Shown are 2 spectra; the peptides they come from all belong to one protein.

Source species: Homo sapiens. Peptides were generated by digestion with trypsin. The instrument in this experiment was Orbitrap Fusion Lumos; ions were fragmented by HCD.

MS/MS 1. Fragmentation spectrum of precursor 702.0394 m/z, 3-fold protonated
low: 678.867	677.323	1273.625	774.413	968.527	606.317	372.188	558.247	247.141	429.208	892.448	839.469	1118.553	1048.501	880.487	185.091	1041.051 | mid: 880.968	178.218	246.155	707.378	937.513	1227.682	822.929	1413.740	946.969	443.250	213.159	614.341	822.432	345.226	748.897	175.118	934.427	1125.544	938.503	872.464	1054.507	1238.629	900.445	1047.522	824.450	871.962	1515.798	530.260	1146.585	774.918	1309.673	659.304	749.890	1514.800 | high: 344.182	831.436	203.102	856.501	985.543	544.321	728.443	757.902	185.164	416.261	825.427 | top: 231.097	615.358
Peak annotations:
* 175.118 = y1
* 246.155 = y2
* 345.226 = y3
* 416.261 = y4
* 544.321 = y5
* 615.358 = y6
* 728.443 = y7
* 856.501 = y8
* 985.543 = y9
* 1227.682 = y10
* 614.341 = y10^2
* 678.867 = y11^2
* 1413.740 = y12
* 707.378 = y12^2
* 1514.800 = y13
* 757.902 = y13^2
* 831.436 = y14^2
* 880.968 = y15^2
* 937.513 = y16^2
* 231.097 = b2
* 344.182 = b3
* 443.250 = b4
* 839.469 = y8-17
* 968.527 = y9-17
* 748.897 = y13-18^2
* 822.432 = y14-18^2
* 822.929 = y14-17^2
* 871.962 = y15-18^2
* 872.464 = y15-17^2
* 203.102 = a2
* 185.164 = internal-IV-28
* 213.159 = internal-IV
* 372.188 = internal-EK(+114.04)
* 429.208 = internal-GEK(+114.04)
* 530.260 = internal-TGEK(+114.04)
* 1515.798 = y13 13C
Rank 1: TEIVFTGEK(+114.04)EQLAQAVAR - 0.99

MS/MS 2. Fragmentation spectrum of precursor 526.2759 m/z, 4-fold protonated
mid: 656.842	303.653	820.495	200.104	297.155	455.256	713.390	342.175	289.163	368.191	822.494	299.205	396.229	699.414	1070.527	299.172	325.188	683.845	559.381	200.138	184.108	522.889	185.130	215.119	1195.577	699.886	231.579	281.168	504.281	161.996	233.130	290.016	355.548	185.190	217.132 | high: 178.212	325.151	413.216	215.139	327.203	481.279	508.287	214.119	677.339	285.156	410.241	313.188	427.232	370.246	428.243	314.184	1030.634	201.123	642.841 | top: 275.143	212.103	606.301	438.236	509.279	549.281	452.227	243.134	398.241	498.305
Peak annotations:
* 289.163 = y2
* 452.227 = y3
* 549.281 = y4
* 275.143 = y4^2
* 606.301 = y5
* 303.653 = y5^2
* 677.339 = y6
* 243.134 = b2
* 713.390 = b5
* 656.842 = b10^2
* 215.139 = a2
Rank 1: LEVEK(+114.04)AFHPFIAGPYNR - 0.99

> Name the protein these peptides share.
Vigilin (HDLBP, Q00341).

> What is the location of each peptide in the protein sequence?
LEVEKAFHPFIAGPYNR (227-243), TEIVFTGEKEQLAQAVAR (266-283).

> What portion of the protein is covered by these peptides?
3% of the sequence (35 out of 1268 residues).